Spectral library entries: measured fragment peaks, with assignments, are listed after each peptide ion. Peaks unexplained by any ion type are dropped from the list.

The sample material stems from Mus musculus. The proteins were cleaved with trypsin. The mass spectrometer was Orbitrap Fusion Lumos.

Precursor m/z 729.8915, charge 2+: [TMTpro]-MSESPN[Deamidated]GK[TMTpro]
185.092:26 (internal-SP)
213.086:20 (internal-PN[Deamidated])
286.102:19 (internal-SES-H2O)
304.112:25 (internal-SES)
305.214:448 (cleaved tag)
408.259:165 (a1)
436.254:359 (b1)
451.319:206 (y1)
495.291:44 (a2)
505.276:21 (b2-H2O)
508.340:999 (y2)
523.286:204 (b2)
605.359:23 (y3-H2O)
623.367:263 (y3)
624.333:153 (a3)
634.318:58 (b3-H2O)
652.328:416 (b3)
702.409:33 (y4-H2O)
711.365:141 (a4)
720.419:476 (y4)
721.350:29 (b4-H2O)
739.359:357 (b4)
807.451:82 (y5)
933.432:30 (b6-H2O)
951.438:309 (b6)
1008.456:35 (b7)
1023.524:78 (y7)
Probability correct: 99%

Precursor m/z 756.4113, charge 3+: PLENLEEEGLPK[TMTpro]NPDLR
157.108:63 (y1-H2O)
158.092:89 (y1-NH3)
175.118:656 (y1)
183.149:656 (a2)
211.144:374 (b2)
288.202:999 (y2)
305.214:838 (cleaved tag)
340.186:138 (b3)
357.176:107 (internal-LEN)
454.228:163 (b4)
500.281:133 (y4)
572.344:148 (y7++)
644.405:82 (internal-PK[TMTpro]N)
856.483:141 (internal-PK[TMTpro]NPD)
1143.677:183 (y7)
1313.787:62 (y9)
Probability correct: 99%

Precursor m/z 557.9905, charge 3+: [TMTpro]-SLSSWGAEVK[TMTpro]
159.091:372 (Imm-W)
173.092:25 (internal-AE-CO)
183.113:62 (internal-LS-H2O)
201.087:45 (internal-AE)
201.123:49 (internal-LS)
244.108:26 (internal-WG)
258.108:34 (internal-GAE)
305.214:187 (cleaved tag)
315.145:17 (internal-WGA)
392.246:138 (b1)
451.320:999 (y1)
477.335:37 (a2)
487.320:38 (b2-H2O)
505.330:209 (b2)
550.388:354 (y2)
574.352:90 (b3-H2O)
592.362:250 (b3)
651.399:73 (a4)
661.383:247 (b4-H2O)
661.421:46 (y3-H2O)
679.394:346 (b4)
679.431:143 (y3)
750.467:42 (y4)
807.488:67 (y5)
837.478:87 (a5)
847.463:48 (b5-H2O)
865.473:55 (b5)
894.501:18 (a6)
904.484:66 (b6-H2O)
922.494:166 (b6)
993.531:52 (b7)
1122.573:30 (b8)
Probability correct: 99%